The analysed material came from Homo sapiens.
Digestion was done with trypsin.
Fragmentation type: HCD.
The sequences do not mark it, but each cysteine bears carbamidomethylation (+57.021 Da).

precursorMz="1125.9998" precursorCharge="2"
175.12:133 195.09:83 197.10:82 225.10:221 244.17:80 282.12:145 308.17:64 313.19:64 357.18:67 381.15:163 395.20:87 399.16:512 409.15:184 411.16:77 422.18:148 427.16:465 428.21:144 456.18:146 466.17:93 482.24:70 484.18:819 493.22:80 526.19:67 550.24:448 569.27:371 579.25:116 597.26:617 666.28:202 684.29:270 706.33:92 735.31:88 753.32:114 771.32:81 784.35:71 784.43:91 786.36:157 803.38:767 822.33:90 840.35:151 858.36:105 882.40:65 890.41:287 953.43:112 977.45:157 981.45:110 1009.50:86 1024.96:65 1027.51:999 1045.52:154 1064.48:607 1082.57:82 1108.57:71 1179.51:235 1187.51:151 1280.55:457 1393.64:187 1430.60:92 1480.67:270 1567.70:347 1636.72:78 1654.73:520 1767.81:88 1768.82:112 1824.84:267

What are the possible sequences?
1. SDSHGLSSSLTDSSSPGVGASCR, 99%

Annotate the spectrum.
y1 +R at 175.12, y3 +SC at 422.18, y4 +A at 493.22, y5 +G at 550.24, y7 +GV at 706.33, y8 +P at 803.38, y9 +S at 890.41, y10 +S at 977.45, y11 +S at 1064.48, y12 +D at 1179.51, y13 +T at 1280.55, y14 +L at 1393.64, y15 +S at 1480.67, y16 +S at 1567.70, y16²⁺ at 784.35, y17 +S at 1654.73, y18 +L at 1767.81, y19 +G at 1824.84, y20²⁺ +H at 981.45, y21²⁺ +S at 1024.96, b4 at 427.16, b5 +G at 484.18, b6 +L at 597.26, b7 +S at 684.29, b8 +S at 771.32, b9 +S at 858.36, b12 +LTD at 1187.51, y8-NH3 at 786.36, y17-H2O at 1636.72, b4-H2O at 409.15, b5-H2O at 466.17, b6-H2O at 579.25, b7-H2O at 666.28, b8-H2O at 753.32, b9-H2O at 840.35, b10-H2O at 953.43, b15-H2O at 1430.60, a4 at 399.16, a5 at 456.18, a6 at 569.27, int. HG at 195.09, int. SH-CO at 197.10, int. SH at 225.10, int. SHG at 282.12, int. HGL at 308.17, int. SHGL at 395.20, y18 13C at 1768.82

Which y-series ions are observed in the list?
y1, y3, y4, y5, y7, y8, y9, y10, y11, y12, y13, y14, y15, y16, y17, y18, y19, y20 and y21.

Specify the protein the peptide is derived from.
SLIT-ROBO Rho GTPase-activating protein 2 (SRGAP2, O75044), residues 852 to 874.

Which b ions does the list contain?
b4, b5, b6, b7, b8, b9 and b12.